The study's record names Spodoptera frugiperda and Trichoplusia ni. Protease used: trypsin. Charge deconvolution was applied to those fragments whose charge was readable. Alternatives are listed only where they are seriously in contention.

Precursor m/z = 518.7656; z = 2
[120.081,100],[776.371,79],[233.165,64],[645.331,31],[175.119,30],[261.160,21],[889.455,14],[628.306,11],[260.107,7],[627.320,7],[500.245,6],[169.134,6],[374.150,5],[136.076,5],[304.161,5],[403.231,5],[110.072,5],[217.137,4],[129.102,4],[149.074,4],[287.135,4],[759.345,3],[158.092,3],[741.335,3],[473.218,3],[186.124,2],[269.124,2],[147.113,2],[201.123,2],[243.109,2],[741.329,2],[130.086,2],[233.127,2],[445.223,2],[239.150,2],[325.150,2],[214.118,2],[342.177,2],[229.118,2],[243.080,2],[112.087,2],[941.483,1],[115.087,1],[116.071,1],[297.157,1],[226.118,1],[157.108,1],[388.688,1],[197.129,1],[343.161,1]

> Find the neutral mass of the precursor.
Neutral mass = 2 × (m/z − 1.00728) = 1035.517 Da.

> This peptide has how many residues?
Its length is 8 residues.

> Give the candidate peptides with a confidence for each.
FLMQNVER [0.99]

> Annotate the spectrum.
F immonium: 120.08
y6: 776.37
a2: 233.17
y5: 645.33
y1: 175.12
b2: 261.16
y7: 889.46
y5-NH3: 628.31
MQ internal: 260.11
y5-H2O: 627.32
y4-NH3: 500.25
MQN internal: 374.15
y2: 304.16
y3: 403.23
y2-NH3: 287.14
y6-NH3: 759.35
y1-NH3: 158.09
MQNV internal: 473.22
NV-CO internal: 186.12
VE-CO internal: 201.12
QN internal: 243.11
NVE-H2O internal: 325.15
NV internal: 214.12
QNV internal: 342.18
VE internal: 229.12
R-NH3 immonium: 112.09
y1-H2O: 157.11
y6^2: 388.69
NVE internal: 343.16

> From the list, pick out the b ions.
b2.

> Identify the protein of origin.
Isoleucine--tRNA ligase, cytoplasmic (LOC118274277, A0A2H1W1Y2, Spodoptera frugiperda), residues 663 to 670 (not unique: other genes encoding it, 1).

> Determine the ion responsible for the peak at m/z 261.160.
The ion observed at m/z 261.160 is b2. It represents the first 2 residues (FL), charge 1+.

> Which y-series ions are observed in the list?
y1, y2, y3, y5, y6 and y7.